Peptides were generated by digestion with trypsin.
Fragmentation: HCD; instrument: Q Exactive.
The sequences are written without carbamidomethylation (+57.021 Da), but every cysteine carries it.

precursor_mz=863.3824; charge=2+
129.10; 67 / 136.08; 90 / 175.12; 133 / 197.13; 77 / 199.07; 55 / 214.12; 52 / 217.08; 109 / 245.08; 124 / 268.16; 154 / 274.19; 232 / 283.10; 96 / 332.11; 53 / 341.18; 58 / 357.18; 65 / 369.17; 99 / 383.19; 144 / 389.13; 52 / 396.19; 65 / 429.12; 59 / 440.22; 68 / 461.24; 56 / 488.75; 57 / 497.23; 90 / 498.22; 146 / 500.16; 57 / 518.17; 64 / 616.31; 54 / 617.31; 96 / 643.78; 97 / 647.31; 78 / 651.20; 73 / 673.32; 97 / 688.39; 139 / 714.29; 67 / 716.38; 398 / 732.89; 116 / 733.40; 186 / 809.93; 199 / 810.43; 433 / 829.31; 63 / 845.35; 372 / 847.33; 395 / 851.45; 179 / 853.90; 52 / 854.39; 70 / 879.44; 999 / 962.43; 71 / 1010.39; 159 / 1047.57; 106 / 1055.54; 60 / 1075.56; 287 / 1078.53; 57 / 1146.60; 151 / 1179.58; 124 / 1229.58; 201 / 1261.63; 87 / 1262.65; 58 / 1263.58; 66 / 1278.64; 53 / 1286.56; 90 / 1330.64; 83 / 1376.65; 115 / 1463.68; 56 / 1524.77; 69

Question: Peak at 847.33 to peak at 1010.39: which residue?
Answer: Observed difference: 163.06. Matching residue: tyrosine (Y). Residue mass: 163.06.

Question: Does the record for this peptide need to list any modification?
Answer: No, none to report.

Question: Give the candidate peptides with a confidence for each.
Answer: GRAQGFVYPVADDSED
Estimated confidence: highly likely

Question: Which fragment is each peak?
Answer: {"b8": 879.44, "b7": 716.38, "y8": 847.33, "b10": 1075.56, "a8": 851.45, "y9": 1010.39, "internal-PVA": 268.16, "b11": 1146.60, "internal-PVADD": 498.22, "internal-PVAD": 383.19, "a7": 688.39, "y2-H2O": 245.08, "b13": 1376.65, "a10": 1047.57, "b6": 617.31, "immonium Y": 136.08, "b12": 1261.63, "y6": 651.20, "y8-H2O": 829.31, "b9++": 488.75, "b14": 1463.68, "y3-H2O": 332.11, "internal-ADDS": 389.13}

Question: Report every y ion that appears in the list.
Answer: y6, y8 and y9.

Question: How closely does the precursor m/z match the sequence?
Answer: Calculated m/z 863.3894 implies an error of -8.1 ppm.

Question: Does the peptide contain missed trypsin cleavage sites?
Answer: 1, after R2.

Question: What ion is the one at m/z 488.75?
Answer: m/z 488.75, ion b9++, the first 9 residues (GRAQGFVYP), charge 2+.